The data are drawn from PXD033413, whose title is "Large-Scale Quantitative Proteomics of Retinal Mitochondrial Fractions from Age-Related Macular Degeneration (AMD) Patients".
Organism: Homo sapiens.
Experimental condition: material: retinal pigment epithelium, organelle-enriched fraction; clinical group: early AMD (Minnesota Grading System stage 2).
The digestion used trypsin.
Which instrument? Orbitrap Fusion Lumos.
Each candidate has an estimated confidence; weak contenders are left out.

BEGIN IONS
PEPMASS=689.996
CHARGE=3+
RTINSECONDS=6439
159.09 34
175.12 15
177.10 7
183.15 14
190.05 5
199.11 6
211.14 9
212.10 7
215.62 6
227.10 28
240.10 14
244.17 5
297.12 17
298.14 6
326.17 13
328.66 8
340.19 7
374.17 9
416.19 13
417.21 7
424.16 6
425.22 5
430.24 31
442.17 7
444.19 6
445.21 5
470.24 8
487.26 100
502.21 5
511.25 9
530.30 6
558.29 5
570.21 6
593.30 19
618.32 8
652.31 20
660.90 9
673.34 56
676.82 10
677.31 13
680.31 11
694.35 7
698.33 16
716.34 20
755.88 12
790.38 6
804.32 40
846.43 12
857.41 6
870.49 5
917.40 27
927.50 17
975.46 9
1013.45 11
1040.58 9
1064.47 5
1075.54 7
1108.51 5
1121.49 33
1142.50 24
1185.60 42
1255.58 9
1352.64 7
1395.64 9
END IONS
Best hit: DKEETLPLED[Dehydrated]GWWGPGTR
Confidence: 0.85
Lower-ranked matches: none in contention
PTMs: dehydration on D10
Molecular formula: C93H134N24O30
Calculated monoisotopic mass: 2066.9698 Da
Explained intensity: 46%
Bonds covered: 9 of 17
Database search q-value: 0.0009
Taxon: Homo sapiens
Observed mass: 2066.966 Da
Peak assignments:
m/z 487.26: y5
m/z 673.34: y6
m/z 159.09: imm(W)
m/z 430.24: y4
m/z 227.10: b2-NH3
m/z 1142.50: y10
m/z 716.34: b6
m/z 175.12: y1
m/z 183.15: int(LP-CO)
m/z 1013.45: y9
m/z 676.82: y12^2+
m/z 1255.58: y11
m/z 211.14: int(LP)
m/z 1395.64: b12
m/z 470.24: y5-NH3
m/z 328.66: y6-NH3^2+
m/z 340.19: int(PLE)
m/z 1352.64: y12
m/z 212.10: int(GPG)
m/z 215.62: y4^2+
m/z 502.21: b4